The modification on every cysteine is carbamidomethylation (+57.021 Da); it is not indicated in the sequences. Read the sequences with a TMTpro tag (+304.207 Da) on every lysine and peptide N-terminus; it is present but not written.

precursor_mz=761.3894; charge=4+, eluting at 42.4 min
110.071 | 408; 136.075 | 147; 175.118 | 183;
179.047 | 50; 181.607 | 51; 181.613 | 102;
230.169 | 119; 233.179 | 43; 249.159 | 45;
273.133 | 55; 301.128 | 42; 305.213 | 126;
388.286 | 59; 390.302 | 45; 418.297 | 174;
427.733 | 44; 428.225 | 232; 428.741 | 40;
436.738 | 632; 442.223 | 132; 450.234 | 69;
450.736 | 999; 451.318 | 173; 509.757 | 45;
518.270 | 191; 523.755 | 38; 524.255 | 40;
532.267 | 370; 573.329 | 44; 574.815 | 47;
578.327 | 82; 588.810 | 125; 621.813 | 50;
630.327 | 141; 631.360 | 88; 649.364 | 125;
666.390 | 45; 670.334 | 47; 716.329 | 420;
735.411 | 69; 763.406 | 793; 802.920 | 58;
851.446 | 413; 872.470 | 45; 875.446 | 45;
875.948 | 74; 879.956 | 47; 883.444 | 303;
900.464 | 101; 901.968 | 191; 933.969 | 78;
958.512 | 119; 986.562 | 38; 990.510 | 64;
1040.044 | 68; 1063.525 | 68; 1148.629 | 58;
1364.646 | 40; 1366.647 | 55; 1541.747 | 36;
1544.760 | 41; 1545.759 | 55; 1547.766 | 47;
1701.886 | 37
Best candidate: ICANHYITPMM(+15.99)ELKPNAGSDR
Confidence in the match: 55%
Could also be: ICANHYITPM(+15.99)MELKPNAGSDR (confidence 45%)
Localization is not certain.
From protein: Ran-specific GTPase-activating protein (RANBP1, P43487)
Position in protein: 98-118
Species: Homo sapiens
Explained peaks under the best match:
| m/z | ion |
|---|---|
| 450.736 | b5++ |
| 763.406 | b4 |
| 716.329 | y7 |
| 851.446 | y13-CH4SO++ |
| 110.071 | immonium H |
| 532.267 | b6++ |
| 883.444 | y13++ |
| 901.968 | y14-CH4SO++ |
| 175.118 | y1 |
| 418.297 | b1 |
| 136.075 | immonium Y |
| 630.327 | b8-H2O++ |
| 442.223 | b5-NH3++ |
| 305.213 | intact tag |
| 588.810 | b7++ |
| 649.364 | b3 |
| 958.512 | y15-CH4SO++ |
| 900.464 | b5 |
| 631.360 | y9++ |
| 578.327 | b2 |
| 933.969 | y14++ |
| 735.411 | a4 |
| 1063.525 | b6 |
| 990.510 | y15++ |
| 1148.629 | y8 |
| 273.133 | HY-CO internal |
| 574.815 | y8++ |
| 390.302 | a1 |
| 872.470 | a5 |
| 301.128 | HY internal |
| 524.255 | b6-NH3++ M+1 |
| 523.755 | b6-NH3++ |
| 1701.886 | y13-CH4SO |

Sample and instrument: Sample organism: Homo sapiens. Urea lysis, reduction and alkylation, chloroform-methanol precipitation, LysC/trypsin digestion, TMT labelling, basic pH reversed-phase fractionation (96 concatenated to 24, 12 analysed), LC-MS/MS on Orbitrap Eclipse. The sample: material: Merkel cell carcinoma cells. Proteolysis was carried out with trypsin. Instrument: Orbitrap Eclipse, HCD.